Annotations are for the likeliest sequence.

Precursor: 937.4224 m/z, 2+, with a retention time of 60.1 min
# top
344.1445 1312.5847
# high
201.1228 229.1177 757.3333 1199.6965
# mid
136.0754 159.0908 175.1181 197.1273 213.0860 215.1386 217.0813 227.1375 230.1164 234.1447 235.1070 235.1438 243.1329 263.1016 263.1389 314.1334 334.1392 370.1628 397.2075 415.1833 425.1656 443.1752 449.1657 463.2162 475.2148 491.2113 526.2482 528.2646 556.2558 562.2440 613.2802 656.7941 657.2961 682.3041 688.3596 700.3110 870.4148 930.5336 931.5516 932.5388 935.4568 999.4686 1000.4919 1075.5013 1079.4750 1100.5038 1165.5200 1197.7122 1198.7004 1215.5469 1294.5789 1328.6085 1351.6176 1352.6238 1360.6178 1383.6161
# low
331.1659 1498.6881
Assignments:
mz,ion
234.14,y2 +SK
397.21,y3 +Y
526.25,y4 +E
613.28,y5 +S
700.31,y6 +S
757.33,y7 +G
870.41,y8 +L
999.47,y9 +E
1100.50,y10 +T
1215.55,y11 +D
1312.58,y12 +P
656.79,y12^2+
1383.62,y13 +A
229.12,b2 +DL
344.14,b3 +D
491.21,b4 +F
562.24,b5 +A
682.30,y6-H2O
1294.58,y12-H2O
201.12,a2
463.22,a4
213.09,internal PD
215.14,internal EL-CO
217.08,internal DT
235.11,internal DF-CO
243.13,internal EL
263.10,internal DF
314.13,internal PDT
334.14,internal DFA
443.18,internal PDTE
556.26,internal PDTEL
136.08,immonium Y
657.30,y12^2+ 13C
Rank 1: DLDFAPDTELGSSEYSK (firm)
PTMs: none | Precursor error: +2.0 ppm | Bonds covered: 14 of 16 | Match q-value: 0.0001 | Protein: Lactoperoxidase (LPO, P22079) | Position in protein: 227-243 | Measured neutral mass: 1872.830 Da | Termini: one end was not made by the enzyme | Residues whose order the peaks leave open: D1-L2, S16-K17

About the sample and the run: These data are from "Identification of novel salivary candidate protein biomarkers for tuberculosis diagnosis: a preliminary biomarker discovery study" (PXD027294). The sample was obtained from Homo sapiens. The sample: material: saliva. For digestion, trypsin was used. Precursors were fragmented using HCD; instrument: Q Exactive.